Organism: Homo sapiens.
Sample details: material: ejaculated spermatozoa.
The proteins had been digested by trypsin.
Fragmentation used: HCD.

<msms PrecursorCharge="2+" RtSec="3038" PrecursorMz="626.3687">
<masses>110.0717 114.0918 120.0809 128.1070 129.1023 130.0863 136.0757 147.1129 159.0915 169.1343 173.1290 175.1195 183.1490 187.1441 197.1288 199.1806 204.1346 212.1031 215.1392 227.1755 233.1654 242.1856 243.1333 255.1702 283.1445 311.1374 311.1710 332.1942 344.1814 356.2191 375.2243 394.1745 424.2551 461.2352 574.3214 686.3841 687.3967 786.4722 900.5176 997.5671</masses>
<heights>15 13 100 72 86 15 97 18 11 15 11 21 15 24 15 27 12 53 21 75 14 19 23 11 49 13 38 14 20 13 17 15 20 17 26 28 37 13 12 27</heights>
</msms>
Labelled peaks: y1 = 147.1129 | y2 = 204.1346 | y3 = 332.1942 | y4 = 461.2352 | y5 = 574.3214 | y7 = 786.4722 | y8 = 900.5176 | y9 = 997.5671 | b2 = 255.1702 | y1-H2O = 129.1023 | y1-NH3 = 130.0863 | a1 = 128.1070 | a2 = 227.1755 | internal-VPN = 311.1710 | internal-LLE = 356.2191 | internal-PNVL = 424.2551
Suggested sequence: (+42.01)-IVPNVLLEQGK, very high
Modifications: acetylation on the N-terminus; Intensity explained: 41%; Protein: Citrate synthase, mitochondrial (CS, O75390); Location: 383-393; Species: Homo sapiens